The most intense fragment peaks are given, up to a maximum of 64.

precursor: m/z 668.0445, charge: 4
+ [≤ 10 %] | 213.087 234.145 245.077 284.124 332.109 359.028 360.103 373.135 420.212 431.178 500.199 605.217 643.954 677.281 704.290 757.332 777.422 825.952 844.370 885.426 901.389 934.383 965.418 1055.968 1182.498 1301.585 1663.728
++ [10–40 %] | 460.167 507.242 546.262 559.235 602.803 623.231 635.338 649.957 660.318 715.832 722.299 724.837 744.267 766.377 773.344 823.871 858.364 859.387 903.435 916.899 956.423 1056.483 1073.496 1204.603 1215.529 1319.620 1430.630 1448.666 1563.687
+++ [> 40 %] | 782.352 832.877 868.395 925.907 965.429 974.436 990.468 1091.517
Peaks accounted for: 234.145 [y2 +SK], 420.212 [y4 +GE], 507.242 [y5 +S], 635.338 [y6 +K], 766.377 [y7 +M], 903.435 [y8 +H], 990.468 [y9 +S], 1091.517 [y10 +T], 546.262 [y10++], 1204.603 [y11 +L], 602.803 [y11++], 1319.620 [y12 +D], 660.318 [y12++], 1448.666 [y13 +E], 724.837 [y13++], 1563.687 [y14 +D], 782.352 [y14++], 832.877 [y15++ +T], 868.395 [y16++ +A], 925.907 [y17++ +D], 974.436 [y18++ +P], 649.957 [y18+++], 1055.968 [y19++ +Y], 431.178 [b4], 559.235 [b5 +Q], 722.299 [b6 +Y], 934.383 [b8 +PD], 885.426 [y8-H2O], 1073.496 [y10-H2O], 715.832 [y13-H2O++], 773.344 [y14-H2O++], 823.871 [y15-H2O++], 859.387 [y16-H2O++], 916.899 [y17-H2O++], 965.429 [y18-H2O++], 284.124 [b3-H2O], 704.290 [b6-H2O], 213.087 [PD internal], 245.077 [DE internal], 332.109 [SDE internal], 360.103 [DED internal], 373.135 [DEQ internal], 460.167 [SDEQ internal], 500.199 [PDATD internal]
Suggested sequence: VSDEQYPDATDEDLTSHMKSGESK
Chance of being right: 0.99
Mods: none
Formula: C109H169N29O47S
Theoretical neutral mass: 2668.1446 Da
Bonds covered: 18 of 23
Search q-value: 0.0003
Protein match: Osteopontin (Spp1, P10923)
Protein's organism: Mus musculus
Specificity: one end was not made by the enzyme
Order not shown by the fragments: V1-E4, G21-E22, S23-K24

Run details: The analysed material came from Mus musculus. Experimental condition: strain: CBB6F1; material: mandible (dentary); genotype: wild type; treatment: post-mortem at 21 °C; time: 24 h post-mortem. The proteins had been digested by trypsin. Which instrument? Q Exactive.